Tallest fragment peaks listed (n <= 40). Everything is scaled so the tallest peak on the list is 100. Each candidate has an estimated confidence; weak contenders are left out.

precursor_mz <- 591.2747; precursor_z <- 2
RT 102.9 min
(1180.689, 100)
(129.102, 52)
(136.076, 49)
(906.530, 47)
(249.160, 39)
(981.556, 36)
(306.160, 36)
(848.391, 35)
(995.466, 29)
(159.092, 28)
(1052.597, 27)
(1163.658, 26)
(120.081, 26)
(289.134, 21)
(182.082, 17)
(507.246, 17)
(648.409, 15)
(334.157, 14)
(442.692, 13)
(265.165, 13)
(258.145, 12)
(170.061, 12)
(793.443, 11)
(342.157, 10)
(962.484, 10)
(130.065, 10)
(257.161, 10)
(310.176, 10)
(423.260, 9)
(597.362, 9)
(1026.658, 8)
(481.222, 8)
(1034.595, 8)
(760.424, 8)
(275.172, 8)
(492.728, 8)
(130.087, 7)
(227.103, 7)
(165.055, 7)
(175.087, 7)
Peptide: WFFGHPEVY [0.99]
Modifications: none
Matched intensity: 33%
Bond coverage: 5 of 8
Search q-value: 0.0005
Taxon: Homo sapiens
Identified fragments: 136.076 -> immonium Y, 306.160 -> a2, 848.391 -> y7, 995.466 -> y8, 159.092 -> immonium W, 120.081 -> immonium F, 182.082 -> y1, 507.246 -> y4, 334.157 -> b2, 342.157 -> y6-H2O++, 481.222 -> b3

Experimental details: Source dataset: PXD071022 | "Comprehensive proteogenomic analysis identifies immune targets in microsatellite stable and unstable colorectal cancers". Species: Homo sapiens. Proteolytic digestion was not part of the sample preparation. What were the spectra measured on? Orbitrap Ascend.